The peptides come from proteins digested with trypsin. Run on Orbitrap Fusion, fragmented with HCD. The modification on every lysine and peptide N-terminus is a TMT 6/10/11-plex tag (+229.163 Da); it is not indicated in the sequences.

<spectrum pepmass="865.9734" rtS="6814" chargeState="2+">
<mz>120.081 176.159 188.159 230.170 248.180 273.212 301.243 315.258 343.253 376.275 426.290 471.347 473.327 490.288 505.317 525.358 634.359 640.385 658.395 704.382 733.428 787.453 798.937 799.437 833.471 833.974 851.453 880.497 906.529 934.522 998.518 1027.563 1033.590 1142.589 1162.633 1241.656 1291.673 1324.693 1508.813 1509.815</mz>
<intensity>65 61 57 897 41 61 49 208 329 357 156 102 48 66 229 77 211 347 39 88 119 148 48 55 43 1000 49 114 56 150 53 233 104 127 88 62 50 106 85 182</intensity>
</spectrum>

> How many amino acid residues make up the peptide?
10 residues long.

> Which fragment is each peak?
immonium F = 120.08, intact tag = 230.17, a(1) = 315.26, b(1) = 343.25, y(1) = 376.28, b(2)-CH4SO = 426.29, b(2) = 490.29, y(2) = 505.32, b(3)-CH4SO = 525.36, y(3) = 634.36, b(4)-CH4SO = 640.39, b(4) = 704.38, y(4) = 733.43, b(5)-CH4SO = 787.45, parent-CH4SO^2 = 833.97, b(5) = 851.45, y(5) = 880.50, b(6)-CH4SO = 934.52, b(6) = 998.52, y(6) = 1027.56, b(7)-CH4SO = 1033.59, y(7) = 1142.59, b(8)-CH4SO = 1162.63, y(8) = 1241.66, b(9)-CH4SO = 1291.67, y(9)-CH4SO = 1324.69

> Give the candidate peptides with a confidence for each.
LM[Oxidation]VDFFVEEK [99%]

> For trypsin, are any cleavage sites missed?
No missed cleavages.

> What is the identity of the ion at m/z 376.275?
At m/z 376.275: y(1), corresponding to the last residue (K), charge 1+.